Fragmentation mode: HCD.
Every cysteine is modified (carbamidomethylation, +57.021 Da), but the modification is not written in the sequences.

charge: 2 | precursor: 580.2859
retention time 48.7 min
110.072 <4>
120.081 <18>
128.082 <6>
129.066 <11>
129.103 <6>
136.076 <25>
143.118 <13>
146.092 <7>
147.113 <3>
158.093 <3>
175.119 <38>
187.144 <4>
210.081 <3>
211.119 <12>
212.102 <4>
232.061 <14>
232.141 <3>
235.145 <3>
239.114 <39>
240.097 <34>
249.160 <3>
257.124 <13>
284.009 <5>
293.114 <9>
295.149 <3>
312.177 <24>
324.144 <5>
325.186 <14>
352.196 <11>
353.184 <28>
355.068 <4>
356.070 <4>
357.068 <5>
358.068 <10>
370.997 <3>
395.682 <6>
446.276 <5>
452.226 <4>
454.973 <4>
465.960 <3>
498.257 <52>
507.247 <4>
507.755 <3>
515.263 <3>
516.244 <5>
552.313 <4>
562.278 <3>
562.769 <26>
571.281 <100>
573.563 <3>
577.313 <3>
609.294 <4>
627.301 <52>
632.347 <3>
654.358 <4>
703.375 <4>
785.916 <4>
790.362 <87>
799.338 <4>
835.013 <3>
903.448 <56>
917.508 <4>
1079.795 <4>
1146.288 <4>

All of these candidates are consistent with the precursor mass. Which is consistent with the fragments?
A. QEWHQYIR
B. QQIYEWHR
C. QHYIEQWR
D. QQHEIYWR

Select B (QQIYEWHR). Number of matched b and y ions: 1 for A, 9 for B, 1 for C and 4 for D.

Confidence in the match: very high
Interpreted peaks: 110.072 = H immonium, 136.076 = Y immonium, 158.093 = y1-NH3, 175.119 = y1, 239.114 = b2-H2O, 240.097 = b2-NH3, 257.124 = b2, 293.114 = int YE, 295.149 = y2-NH3, 312.177 = y2, 324.144 = int WH, 352.196 = b3-H2O, 353.184 = b3-NH3, 395.682 = y5²⁺, 452.226 = y6²⁺, 498.257 = y3, 507.247 = y7-H2O²⁺, 515.263 = b4-H2O, 516.244 = b4-NH3, 571.281 = precursor-H2O²⁺, 609.294 = y4-H2O, 627.301 = y4, 790.362 = y5, 903.448 = y6